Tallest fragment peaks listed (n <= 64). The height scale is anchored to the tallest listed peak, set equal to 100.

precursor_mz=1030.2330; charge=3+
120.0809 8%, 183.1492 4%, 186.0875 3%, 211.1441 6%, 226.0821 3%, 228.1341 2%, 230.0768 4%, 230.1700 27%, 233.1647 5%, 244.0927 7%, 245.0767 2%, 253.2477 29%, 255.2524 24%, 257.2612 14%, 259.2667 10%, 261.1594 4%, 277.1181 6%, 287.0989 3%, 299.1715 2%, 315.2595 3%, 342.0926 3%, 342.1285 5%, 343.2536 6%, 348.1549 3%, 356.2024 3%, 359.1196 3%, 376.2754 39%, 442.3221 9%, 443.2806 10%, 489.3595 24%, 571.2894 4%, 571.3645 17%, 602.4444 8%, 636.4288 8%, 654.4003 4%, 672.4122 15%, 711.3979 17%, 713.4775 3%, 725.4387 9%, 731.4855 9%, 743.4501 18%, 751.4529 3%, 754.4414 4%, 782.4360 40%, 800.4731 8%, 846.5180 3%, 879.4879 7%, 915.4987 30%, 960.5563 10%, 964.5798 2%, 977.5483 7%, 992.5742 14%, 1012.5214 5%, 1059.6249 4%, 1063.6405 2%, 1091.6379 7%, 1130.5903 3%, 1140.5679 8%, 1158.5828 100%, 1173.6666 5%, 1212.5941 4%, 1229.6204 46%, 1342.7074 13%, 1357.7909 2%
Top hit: (+229.16)-IVETAGDNEALLFEALNVNDEILK(+229.16) [0.99]
Modifications: a TMT 6/10/11-plex tag on the N-terminus and a TMT 6/10/11-plex tag on K24
Monoisotopic mass: 3087.6745 Da
Bond coverage: 19 of 23
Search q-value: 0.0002
Residues the ladder does not order: N8-E9, L12-E14, A15-L16
Assignments: immonium F (120.0809), int(NE-H2O) (226.0821), int(LN) (228.1341), int(DN) (230.0768), whole tag (230.1700), int(LF-CO) (233.1647), int(NE) (244.0927), int(DE) (245.0767), int(LF) (261.1594), int(FE) (277.1181), int(GDN) (287.0989), int(ALN) (299.1715), a1 (315.2595), b1 (343.2536), int(FEA) (348.1549), int(DNE) (359.1196), y1 (376.2754), b2 (442.3221), y2 (489.3595), b3 (571.3645), y3 (602.4444), b4-H2O (654.4003), b4 (672.4122), y4-H2O (713.4775), b5-H2O (725.4387), y4 (731.4855), b5 (743.4501), b6 (800.4731), y5 (846.5180), b7 (915.4987), y6 (960.5563), b8-NH3 (1012.5214), y7 (1059.6249), a9 (1130.5903), b9-H2O (1140.5679), b9 (1158.5828), y8 (1173.6666), b10-NH3 (1212.5941), b10 (1229.6204), b11 (1342.7074), y10 (1357.7909)

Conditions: The analysed material came from Lathyrus oleraceus subsp. oleraceus. Enzyme used for proteolysis: trypsin. Instrument of acquisition: Q Exactive.